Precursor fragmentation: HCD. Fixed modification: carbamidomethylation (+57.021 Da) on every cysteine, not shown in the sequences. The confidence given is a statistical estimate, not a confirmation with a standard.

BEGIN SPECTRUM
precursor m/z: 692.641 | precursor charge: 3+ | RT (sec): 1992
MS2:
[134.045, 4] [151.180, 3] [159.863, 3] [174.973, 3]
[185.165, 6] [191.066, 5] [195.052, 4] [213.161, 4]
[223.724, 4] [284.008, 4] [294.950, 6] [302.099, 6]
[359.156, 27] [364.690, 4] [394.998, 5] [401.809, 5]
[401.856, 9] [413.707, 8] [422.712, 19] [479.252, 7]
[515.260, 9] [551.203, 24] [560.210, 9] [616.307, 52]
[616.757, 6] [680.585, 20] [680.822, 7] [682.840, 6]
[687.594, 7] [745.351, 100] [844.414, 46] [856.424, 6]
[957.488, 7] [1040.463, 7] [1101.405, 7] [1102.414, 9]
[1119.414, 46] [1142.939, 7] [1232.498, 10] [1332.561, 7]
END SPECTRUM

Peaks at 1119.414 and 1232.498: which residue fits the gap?
Gap of 113.084 observed, consistent with residue mass 113.084 for leucine or isoleucine (L/I).

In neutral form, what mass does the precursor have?
First m/z − 1.00728, then × 3: 2074.901 Da.

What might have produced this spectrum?
DGEDQTQDTELVETRPAGD (99%)

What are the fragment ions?
- 745.351: y7
- 616.307: y6
- 1119.414: b10
- 844.414: y8
- 359.156: y4
- 422.712: y8(2+)
- 1232.498: b11
- 1102.414: b10-18+i
- 515.260: y5
- 413.707: y8-18(2+)
- 479.252: y9(2+)
- 957.488: y9
- 1101.405: b10-18
- 302.099: b3
- 185.165: int(LV-28)
- 191.066: y2
- 213.161: int(LV)
- 134.045: y1